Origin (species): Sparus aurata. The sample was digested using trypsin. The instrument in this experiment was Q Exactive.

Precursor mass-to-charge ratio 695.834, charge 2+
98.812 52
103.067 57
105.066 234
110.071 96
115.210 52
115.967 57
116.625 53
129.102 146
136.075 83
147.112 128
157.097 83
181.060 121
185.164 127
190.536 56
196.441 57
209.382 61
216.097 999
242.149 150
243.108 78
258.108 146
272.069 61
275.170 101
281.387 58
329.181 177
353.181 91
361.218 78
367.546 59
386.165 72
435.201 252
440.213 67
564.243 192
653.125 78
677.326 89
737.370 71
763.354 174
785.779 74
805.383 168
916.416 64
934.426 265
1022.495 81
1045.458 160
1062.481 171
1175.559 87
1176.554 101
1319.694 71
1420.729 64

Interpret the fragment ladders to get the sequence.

The precursor ion at m/z 695.834 carries charge 2+, so its neutral mass is 1389.653 Da.

From a start of water plus a proton (19.018), the y ions read from the C-terminal end:
y1 147.112: +128.094 = K
y2 275.170: +128.058 = Q
y3 435.201: +160.031 = C(+57.02)
y4 564.243: +129.042 = E
y5 677.326: +113.083 = L/I
y6 805.383: +128.057 = Q
y7 934.426: +129.043 = E
y8 1062.481: +128.055 = Q
y9 1175.559: +113.078 = L/I
Final y -> MH+: 215.10 = tentatively N + T, or Q + S, order unknown

Series: b; read from: N-terminus; start: a proton (1.007):
b2 216.097: +215.090 = tentatively N + T, or Q + S, order unknown
b3 329.181: +113.084 = L/I

The steps fix (215.090 Da)LQEQLEC[Carbamidomethyl]QK, where a mass stands for residues that they leave open. Any L could be I.

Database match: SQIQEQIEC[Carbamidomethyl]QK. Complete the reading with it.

- SQ: calculated 215.091, observed 215.090
Whole peptide: calculated 1389.656 Da, measured 1389.653.

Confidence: almost certain
Ion assignments: 147.112 = y1, 275.170 = y2, 435.201 = y3, 564.243 = y4, 677.326 = y5, 805.383 = y6, 934.426 = y7, 1062.481 = y8, 1175.559 = y9, 216.097 = b2, 329.181 = b3, 129.102 = y1-H2O, 916.416 = y7-H2O, 1045.458 = y8-NH3, 440.213 = b4-NH3, 242.149 = QI internal, 258.108 = QE internal, 386.165 = QEQ internal, 1176.554 = y9 iso1